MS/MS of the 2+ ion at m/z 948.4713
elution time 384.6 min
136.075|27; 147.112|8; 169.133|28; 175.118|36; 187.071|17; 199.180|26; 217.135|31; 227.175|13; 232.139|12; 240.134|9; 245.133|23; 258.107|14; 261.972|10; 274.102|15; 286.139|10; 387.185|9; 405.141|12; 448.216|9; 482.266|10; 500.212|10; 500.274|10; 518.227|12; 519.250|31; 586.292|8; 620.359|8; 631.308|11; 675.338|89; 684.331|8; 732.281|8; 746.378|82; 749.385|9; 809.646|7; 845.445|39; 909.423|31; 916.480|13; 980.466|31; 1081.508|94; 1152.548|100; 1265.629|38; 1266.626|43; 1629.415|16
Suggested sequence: IMTGDLLATAC(cam)EQFLGR (0.99)
Mass error: -0.0 ppm
Protein match: Band 7 domain-containing protein (TRIADDRAFT_28679, B3S497)
Measured neutral mass: 1894.928 Da
Order taken from the database: I1-M2, T3-D5, Q13-L15
Marked peaks: y1 (175.118), int LL-CO (199.180), a2 (217.135), int LL (227.175), y2 (232.139), b2 (245.133), int EQ (258.107), int TGD (274.102), int GDL (286.139), int TGDL (387.185), int MTGD (405.141), b5-H2O (500.212), b5 (518.227), y5 (620.359), b6 (631.308), y6 (749.385), y7 (909.423), b9 (916.480), y8 (980.466), y9 (1081.508), y10 (1152.548), y11 (1265.629), y11 iso1 (1266.626)

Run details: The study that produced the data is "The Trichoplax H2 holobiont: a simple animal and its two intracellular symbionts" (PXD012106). The specimen is from Trichoplax sp. H2. Protein cleavage by trypsin. Note that the data were acquired on Q Exactive with HCD fragmentation.